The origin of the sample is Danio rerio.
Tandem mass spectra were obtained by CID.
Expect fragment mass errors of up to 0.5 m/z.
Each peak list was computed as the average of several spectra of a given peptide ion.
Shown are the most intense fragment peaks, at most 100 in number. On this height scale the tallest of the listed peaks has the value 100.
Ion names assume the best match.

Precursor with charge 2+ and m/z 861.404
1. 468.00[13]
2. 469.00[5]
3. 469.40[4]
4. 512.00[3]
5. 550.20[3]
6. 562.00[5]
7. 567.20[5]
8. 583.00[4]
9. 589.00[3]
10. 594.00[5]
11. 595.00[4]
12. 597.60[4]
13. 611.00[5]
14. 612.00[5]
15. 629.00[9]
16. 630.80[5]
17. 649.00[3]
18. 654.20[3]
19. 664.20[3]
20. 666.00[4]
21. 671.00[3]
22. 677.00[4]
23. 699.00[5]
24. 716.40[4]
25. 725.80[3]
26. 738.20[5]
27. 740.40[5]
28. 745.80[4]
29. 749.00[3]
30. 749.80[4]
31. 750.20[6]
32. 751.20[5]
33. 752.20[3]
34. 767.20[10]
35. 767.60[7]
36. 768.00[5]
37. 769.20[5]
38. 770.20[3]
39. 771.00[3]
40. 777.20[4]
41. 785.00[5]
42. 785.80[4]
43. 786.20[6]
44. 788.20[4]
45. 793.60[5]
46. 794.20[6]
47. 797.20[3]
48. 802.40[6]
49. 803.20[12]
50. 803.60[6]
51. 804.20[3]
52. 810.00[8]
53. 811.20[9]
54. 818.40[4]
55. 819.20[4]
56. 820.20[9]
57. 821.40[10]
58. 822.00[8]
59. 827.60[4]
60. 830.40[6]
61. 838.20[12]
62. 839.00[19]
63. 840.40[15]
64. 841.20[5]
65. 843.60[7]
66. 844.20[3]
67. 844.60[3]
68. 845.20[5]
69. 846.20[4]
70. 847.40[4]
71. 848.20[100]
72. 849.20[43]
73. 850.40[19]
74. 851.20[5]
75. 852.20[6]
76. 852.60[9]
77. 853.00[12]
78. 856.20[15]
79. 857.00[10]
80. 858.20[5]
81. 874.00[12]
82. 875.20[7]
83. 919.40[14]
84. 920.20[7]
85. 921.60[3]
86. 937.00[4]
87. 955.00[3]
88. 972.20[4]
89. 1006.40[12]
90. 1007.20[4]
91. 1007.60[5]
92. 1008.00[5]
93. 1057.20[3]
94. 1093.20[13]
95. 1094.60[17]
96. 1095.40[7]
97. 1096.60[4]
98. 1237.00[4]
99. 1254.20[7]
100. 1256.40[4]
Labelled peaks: y4 = 468.00, y4 isotope = 469.00, y5 = 567.20, b5-H2O = 611.00, b5 = 629.00, y6 = 654.20, b6-NH3 = 699.00, y14++ = 767.20, b7-H2O = 785.00, b7 = 803.20, y15++ = 811.20, y8 = 848.20, y8 isotope = 849.20, prec-NH3++ = 853.00, b8-H2O = 856.20, b8 = 874.00, y9 = 919.40, y10 = 1006.40, y11 = 1093.20, y12 = 1256.40
Proposed sequence: TSYNYSSAPPSVYASK (prob. 99%)
Chemical formula: C77H112N18O27
Bonds covered: 10 of 15